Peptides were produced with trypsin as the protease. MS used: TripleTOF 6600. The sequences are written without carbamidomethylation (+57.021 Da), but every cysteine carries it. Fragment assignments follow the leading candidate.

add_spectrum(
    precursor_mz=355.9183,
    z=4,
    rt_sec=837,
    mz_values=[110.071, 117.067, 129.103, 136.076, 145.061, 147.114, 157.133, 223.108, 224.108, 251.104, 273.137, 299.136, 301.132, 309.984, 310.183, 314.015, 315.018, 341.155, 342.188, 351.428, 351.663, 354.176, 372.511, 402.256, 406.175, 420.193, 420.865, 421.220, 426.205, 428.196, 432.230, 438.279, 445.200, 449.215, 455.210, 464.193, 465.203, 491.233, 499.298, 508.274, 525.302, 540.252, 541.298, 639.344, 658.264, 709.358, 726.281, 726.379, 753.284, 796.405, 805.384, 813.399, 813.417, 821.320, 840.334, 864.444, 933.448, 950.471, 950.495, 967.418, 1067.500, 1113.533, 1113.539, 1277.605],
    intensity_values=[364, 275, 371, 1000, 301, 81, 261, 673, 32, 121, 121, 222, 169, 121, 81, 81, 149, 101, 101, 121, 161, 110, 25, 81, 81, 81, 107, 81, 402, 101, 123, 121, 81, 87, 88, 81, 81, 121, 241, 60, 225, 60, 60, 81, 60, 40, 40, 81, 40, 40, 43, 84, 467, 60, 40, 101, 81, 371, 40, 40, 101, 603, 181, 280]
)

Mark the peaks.
136.076 (immonium Y), 223.108 (int SY-CO), 1113.533 (y9), 813.417 (y7), 426.205 (y10^3), 129.103 (y1-H2O), 950.471 (y8), 110.071 (immonium H), 145.061 (b2), 117.067 (a2), 525.302 (y4), 301.132 (int YH), 351.663 (p-NH3^4), 251.104 (int SY), 273.137 (int YH-CO), 438.279 (y3), 455.210 (y11^3), 147.114 (y1), 464.193 (int YYH), 639.344 (y5), 726.379 (y6), 933.448 (y8-NH3), 508.274 (y4-NH3), 709.358 (y6-NH3)

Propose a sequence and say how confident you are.
* GSYYHSSNSYKK - secure

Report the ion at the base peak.
m/z 136.076 is identified as immonium Y, representing the immonium ion of tyrosine.

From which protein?
Preprotein translocase (CN899_27550, A0A9X7GGE2), residues 22 to 33; it is shared, with other genes numbering 11.